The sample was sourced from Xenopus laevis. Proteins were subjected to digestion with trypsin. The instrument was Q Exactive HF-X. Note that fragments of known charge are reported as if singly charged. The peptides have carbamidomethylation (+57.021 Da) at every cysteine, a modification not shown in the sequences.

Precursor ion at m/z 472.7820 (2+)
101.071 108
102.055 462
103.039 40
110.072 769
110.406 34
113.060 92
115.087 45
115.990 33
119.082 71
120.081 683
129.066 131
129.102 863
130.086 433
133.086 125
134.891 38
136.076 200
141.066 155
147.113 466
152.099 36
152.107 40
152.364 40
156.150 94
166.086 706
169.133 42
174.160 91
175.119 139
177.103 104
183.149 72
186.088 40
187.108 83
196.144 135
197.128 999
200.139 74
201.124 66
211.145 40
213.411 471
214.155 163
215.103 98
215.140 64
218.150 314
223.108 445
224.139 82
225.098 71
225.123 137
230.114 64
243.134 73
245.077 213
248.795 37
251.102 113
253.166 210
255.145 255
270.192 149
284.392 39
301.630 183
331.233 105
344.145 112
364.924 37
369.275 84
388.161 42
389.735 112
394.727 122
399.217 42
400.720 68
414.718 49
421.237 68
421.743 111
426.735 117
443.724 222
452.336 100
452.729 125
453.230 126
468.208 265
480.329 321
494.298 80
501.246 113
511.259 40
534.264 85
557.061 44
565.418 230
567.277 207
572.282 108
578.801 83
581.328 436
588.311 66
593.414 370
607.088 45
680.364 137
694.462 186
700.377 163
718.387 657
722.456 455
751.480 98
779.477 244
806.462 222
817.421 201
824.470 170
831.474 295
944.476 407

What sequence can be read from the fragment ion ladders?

For precursor m/z 472.7820 and charge 2+: neutral mass 943.549 Da.

y fragments, read from the C-terminus, starting with one water and one proton (19.018):
y1 166.086: +147.068 = F
y2 223.108: +57.022 = G
y? 831.474: +608.366 = a gap that this step does not resolve
What is left from the last y ion to MH+: 113.08 = L/I

With a proton (1.007) as the starting point, the b ladder from the N-terminus reads:
b2 270.192: +269.185 = maybe L/I + R; order not shown
b4 480.329: +210.137 = maybe L/I + P; order not shown
b5 593.414: +113.085 = L/I
b6 722.456: +129.042 = E
b7 779.477: +57.021 = G
Taking water and the last b ion from MH+ leaves 147.07 = F

Given the precursor mass, the b ion at 270.192 and the y ion at 831.474 break bonds that are 156.10 apart: R

Combined: LR[210.137 Da]LEGF. These steps give only the mass of each gap. Read L as L or I.

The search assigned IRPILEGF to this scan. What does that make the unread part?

- PI: calculated 210.137, observed 210.137
Whole peptide: calculated 943.549 Da, measured 943.549.

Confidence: 98%
Identified fragments: {"166.086": "y1", "120.081": "F immonium", "102.055": "E immonium", "722.456": "b6", "223.108": "y2", "593.414": "b5", "480.329": "b4", "831.474": "y7", "779.477": "b7", "565.418": "a5", "253.166": "b2-NH3", "694.462": "a6", "270.192": "b2", "452.336": "a4", "751.480": "a7"}